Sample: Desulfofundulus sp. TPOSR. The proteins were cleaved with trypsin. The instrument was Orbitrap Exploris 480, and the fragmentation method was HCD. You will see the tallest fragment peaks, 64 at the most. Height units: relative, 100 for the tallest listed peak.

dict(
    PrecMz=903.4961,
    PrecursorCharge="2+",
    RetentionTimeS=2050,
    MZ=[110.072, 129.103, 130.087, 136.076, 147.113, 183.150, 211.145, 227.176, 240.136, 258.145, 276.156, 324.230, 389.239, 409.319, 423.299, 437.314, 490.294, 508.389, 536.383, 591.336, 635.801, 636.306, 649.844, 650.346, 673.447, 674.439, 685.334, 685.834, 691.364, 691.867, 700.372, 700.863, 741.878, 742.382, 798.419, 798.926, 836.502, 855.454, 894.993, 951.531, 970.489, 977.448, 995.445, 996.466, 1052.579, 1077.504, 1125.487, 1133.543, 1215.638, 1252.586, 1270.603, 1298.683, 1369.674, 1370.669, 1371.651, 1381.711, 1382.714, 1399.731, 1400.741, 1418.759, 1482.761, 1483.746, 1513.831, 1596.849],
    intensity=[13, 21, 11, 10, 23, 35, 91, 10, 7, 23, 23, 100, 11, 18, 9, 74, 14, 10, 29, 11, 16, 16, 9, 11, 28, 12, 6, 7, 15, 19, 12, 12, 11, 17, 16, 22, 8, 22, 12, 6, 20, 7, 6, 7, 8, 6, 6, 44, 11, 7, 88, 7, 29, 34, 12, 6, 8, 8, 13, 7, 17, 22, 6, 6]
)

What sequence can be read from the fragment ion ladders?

Given a precursor m/z of 903.4961 and a charge of 2+, the neutral mass equals 1804.978 Da.

With water plus a proton (19.018) as the starting point, the y ladder from the C-terminus reads:
y1 147.113: +128.095 = K
y2 276.156: +129.043 = E
y3 389.239: +113.083 = L/I
y4 490.294: +101.055 = T
y5 591.336: +101.042 = T
y7 855.454: +264.118 = possibly T + Y (order not shown)
y8 970.489: +115.035 = D
y9 1133.543: +163.054 = Y
y10 1270.603: +137.060 = H
y11 1369.674: +99.071 = V
y12 1482.761: +113.087 = L/I
Taking the last y ion from MH+ leaves 323.22 = an unresolved gap

Stepping through the b ions from the N-terminus, beginning from a proton (1.007):
b2 211.145: +210.138 = possibly L/I + P (order not shown)
b3 324.230: +113.085 = L/I
b4 437.314: +113.084 = L/I
b5 536.383: +99.069 = V
b6 673.447: +137.064 = H
b7 836.502: +163.055 = Y
b8 951.531: +115.029 = D
b9 1052.579: +101.048 = T
b10 1215.638: +163.059 = Y

That gives <210.138>LLVHYDTYTTLEK; these steps do not settle the rest. L = Leu or Ile.

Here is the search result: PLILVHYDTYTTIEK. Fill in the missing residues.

Gap 210.138 -> PL (210.137)
The peptide's calculated mass is 1804.961 Da.

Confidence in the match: 0.99
Interpreted peaks:
324.230: b3
211.145: b2
1270.603: y10
437.314: b4
1133.543: y9
183.150: a2
1370.669: y11 M+1
1369.674: y11
536.383: b5
673.447: b6
258.145: y2-18
147.113: y1
276.156: y2
798.926: y13(2+) M+1
855.454: y7
129.103: y1-18
970.489: y8
409.319: a4
742.382: y12(2+) M+1
1482.761: y12
798.419: y13(2+)
636.306: y10(2+) M+1
635.801: y10(2+)
490.294: y4
1400.741: b12-18 M+1
110.072: imm(H)
700.372: b12-18(2+)
389.239: y3
591.336: y5
1215.638: b10
741.878: y12(2+)
650.346: b11-18(2+) M+1
130.087: y1-17
136.076: imm(Y)
227.176: int(LI)
508.389: a5
649.844: b11-18(2+)
836.502: b7
1399.731: b12-18
1052.579: b9
1298.683: b11-18
1252.586: y10-18
685.834: y11(2+) M+1
685.334: y11(2+)
951.531: b8